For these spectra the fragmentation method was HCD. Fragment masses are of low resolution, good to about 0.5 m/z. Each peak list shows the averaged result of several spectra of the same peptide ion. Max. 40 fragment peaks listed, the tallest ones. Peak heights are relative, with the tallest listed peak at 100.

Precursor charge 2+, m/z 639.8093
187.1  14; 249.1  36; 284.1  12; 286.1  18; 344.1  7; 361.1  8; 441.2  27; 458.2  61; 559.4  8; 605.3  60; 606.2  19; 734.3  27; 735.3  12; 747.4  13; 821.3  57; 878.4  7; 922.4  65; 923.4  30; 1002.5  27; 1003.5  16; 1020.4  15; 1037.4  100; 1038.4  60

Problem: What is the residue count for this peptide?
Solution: It contains 11 residues.

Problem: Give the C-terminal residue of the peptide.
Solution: Arginine [R].

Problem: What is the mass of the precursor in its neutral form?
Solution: 1277.604 Da; that is (m/z − 1.00728) times 2.

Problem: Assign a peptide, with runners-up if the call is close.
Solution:
  AGIDTSEFPWR (prob. 99%)

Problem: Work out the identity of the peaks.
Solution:
1037.4: y8
922.4: y7
458.2: y3 or b5
605.3: y4
1038.4: y8 isotope
821.3: y6
923.4: y7 isotope
734.3: y5
441.2: y3-NH3
606.2: y4 isotope
1020.4: y8-NH3
735.3: y5 isotope
361.1: y2
344.1: y2-NH3

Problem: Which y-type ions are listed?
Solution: y2, y4, y5, y6, y7 and y8.

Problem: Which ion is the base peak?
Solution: That's y8 at m/z 1037.4, in other words the last 8 residues (DTSEFPWR), charge 1+.

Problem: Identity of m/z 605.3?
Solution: The peak at m/z 605.3 comes from y4, that is, the last 4 residues (FPWR), charge 1+.